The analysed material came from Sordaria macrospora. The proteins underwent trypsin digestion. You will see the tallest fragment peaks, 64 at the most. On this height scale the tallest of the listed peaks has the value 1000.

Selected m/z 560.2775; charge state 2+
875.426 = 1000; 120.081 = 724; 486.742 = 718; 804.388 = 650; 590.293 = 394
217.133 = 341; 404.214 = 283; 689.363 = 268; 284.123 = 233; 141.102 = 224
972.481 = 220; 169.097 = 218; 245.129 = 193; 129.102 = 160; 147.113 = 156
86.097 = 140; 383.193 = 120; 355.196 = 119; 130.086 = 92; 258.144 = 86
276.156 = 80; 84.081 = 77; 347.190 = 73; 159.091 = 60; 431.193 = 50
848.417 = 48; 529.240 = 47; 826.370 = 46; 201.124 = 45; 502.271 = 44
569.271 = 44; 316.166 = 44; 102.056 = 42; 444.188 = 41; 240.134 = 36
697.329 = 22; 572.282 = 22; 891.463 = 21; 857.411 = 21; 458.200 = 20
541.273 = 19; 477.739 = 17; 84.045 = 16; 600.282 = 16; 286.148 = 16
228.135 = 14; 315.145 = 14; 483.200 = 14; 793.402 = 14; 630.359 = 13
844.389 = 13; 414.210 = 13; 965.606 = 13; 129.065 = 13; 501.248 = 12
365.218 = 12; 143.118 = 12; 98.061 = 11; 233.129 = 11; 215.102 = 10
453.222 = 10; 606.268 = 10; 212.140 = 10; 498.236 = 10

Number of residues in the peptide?
10 amino acid residues.

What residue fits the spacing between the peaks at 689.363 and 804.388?
The gap equals 115.025 and corresponds to aspartate (D), which has a residue mass of 115.027.

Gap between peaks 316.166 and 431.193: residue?
The spacing of 115.027 matches aspartate (D), whose residue mass is 115.027.

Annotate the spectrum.
y1 147.113, y2 276.156, y3 347.190, y4 404.214, y5 590.293, y6 689.363, y7 804.388, y8 875.426, y9 972.481, y9++ 486.742, b2 245.129, b3 316.166, b4 431.193, y1-H2O 129.102, y1-NH3 130.086, y2-H2O 258.144, y5-H2O 572.282, y8-H2O 857.411, y9-H2O++ 477.739, a2 217.133, int. GA 129.065, int. PA-CO 141.102, int. PA 169.097, int. DV 215.102, int. PAD 284.123, int. WGA 315.145, int. PADV 383.193, int. WGAE 444.188, int. PADVW 569.271, imm E-H2O 84.045, imm K-NH3 84.081, imm E 102.056, imm F 120.081, imm W 159.091

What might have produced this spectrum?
{"FPADVWGAEK": "high"}

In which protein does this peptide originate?
TauD/TfdA-like domain-containing protein (SMACR_02737, A0A8S9A6P8), residues 139 to 148.

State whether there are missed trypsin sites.
It has none.

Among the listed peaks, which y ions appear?
y1, y2, y3, y4, y5, y6, y7, y8 and y9.

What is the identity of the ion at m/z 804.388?
That peak, m/z 804.388, is y7: the last 7 residues (DVWGAEK), charge 1+.